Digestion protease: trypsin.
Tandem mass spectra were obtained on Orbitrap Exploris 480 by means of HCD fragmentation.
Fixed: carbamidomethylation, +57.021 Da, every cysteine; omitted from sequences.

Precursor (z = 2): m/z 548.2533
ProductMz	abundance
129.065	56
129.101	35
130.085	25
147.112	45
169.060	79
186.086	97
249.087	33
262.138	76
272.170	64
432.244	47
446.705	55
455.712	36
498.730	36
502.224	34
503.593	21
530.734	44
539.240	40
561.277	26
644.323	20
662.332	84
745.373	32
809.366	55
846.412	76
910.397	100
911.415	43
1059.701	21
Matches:
* GQTM(ox)TEAVDK, 99%
PTMs: oxidation on M4
Elemental formula: C43H74N12O19S
Precursor error: +0.6 ppm
Share of listed intensity explained: 65%
Bonds covered: 6 of 9
Precursor neutral mass: 1094.492 Da
Residues the ladder does not order: G1-Q2, T5-E6, A7-V8
What each peak is: 186.086 b2+ | 662.332 y6+ | 169.060 b2-NH3+ | 262.138 y2+ | 846.412 y8-CH4SO+ | 809.366 y7+ | 446.705 y8-H2O++ | 432.244 y4+ | 147.112 y1+ | 539.240 p-H2O++ | 455.712 y8++ | 129.101 y1-H2O+ | 249.087 int. TM(ox) | 745.373 y7-CH4SO+ | 130.085 y1-NH3+ | 644.323 y6-H2O+